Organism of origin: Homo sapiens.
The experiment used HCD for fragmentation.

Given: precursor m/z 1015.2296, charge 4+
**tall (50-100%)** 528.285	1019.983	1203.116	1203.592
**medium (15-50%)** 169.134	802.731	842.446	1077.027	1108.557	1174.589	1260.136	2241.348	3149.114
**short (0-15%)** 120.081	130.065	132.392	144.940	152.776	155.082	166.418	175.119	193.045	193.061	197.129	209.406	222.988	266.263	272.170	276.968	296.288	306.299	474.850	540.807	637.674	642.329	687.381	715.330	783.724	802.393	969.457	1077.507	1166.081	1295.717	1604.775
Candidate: (+43.01)-C(+57.02)VSVEWGSFSDDGALGPVLTTFDHTLDHESLNPGAQR
P(correct): 0.90
Runners-up: none in contention
Modifications: carbamylation on the N-terminus and carbamidomethylation on C1 | Precursor error: +8.5 ppm | Share of listed intensity explained: 45% | Bond coverage: 9 of 36 | Taxon: Homo sapiens | Measured neutral mass: 4056.889 Da | Order not fixed by the main ion series: C1-L15, P17-L19, T21-D27, H28-E29, S30-L31, P33-Q36
Annotation: imm F at 120.081; internal-GP at 155.082; internal-PV-CO at 169.134; y1 at 175.119; internal-PV at 197.129; y5 at 528.285; y6 at 642.329; y22 3+ at 802.393; y8 at 842.446; y17 2+ at 969.457; y18 2+ at 1019.983; y10 at 1108.557; y21-NH3 2+ at 1166.081; y21 2+ at 1174.589; y22 2+ at 1203.116